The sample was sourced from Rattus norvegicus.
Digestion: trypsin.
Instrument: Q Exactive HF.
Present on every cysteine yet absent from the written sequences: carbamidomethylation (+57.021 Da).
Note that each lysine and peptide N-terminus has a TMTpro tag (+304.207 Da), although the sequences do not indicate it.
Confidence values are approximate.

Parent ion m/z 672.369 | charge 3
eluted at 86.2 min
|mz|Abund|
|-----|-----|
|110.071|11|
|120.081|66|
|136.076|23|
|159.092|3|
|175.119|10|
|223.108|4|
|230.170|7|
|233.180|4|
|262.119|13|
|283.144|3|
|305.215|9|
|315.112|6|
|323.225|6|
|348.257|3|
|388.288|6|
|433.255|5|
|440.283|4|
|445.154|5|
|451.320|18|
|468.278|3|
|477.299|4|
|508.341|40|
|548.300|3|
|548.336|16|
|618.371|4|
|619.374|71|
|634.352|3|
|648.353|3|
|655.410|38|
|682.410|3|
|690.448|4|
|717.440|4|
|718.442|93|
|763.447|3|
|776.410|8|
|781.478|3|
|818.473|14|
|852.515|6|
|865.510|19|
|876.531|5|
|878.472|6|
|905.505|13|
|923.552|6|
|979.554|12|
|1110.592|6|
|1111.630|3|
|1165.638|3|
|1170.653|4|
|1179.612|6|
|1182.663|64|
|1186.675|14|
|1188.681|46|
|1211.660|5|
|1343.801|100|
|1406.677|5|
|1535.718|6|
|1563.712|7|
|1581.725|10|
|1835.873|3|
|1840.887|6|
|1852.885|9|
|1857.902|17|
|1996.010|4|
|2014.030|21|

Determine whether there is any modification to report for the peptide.
No, nothing to report.

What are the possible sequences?
TAAAVFNMSYFGK
Assignment confidence: very strong, 99%

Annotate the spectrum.
120.081 F immonium, 136.076 Y immonium, 262.119 internal-FN, 305.215 whole tag, 451.320 y1, 477.299 b2, 508.341 y2, 548.336 b3, 619.374 b4, 655.410 y3, 690.448 a5, 718.442 b5, 818.473 y4, 865.510 b6, 905.505 y5, 979.554 b7, 1110.592 b8, 1179.612 b9-H2O

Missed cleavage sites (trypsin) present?
None present.

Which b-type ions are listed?
b2, b3, b4, b5, b6, b7 and b8.

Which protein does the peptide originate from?
Sarcosine dehydrogenase, mitochondrial (Sardh, Q64380), residues 567 to 579.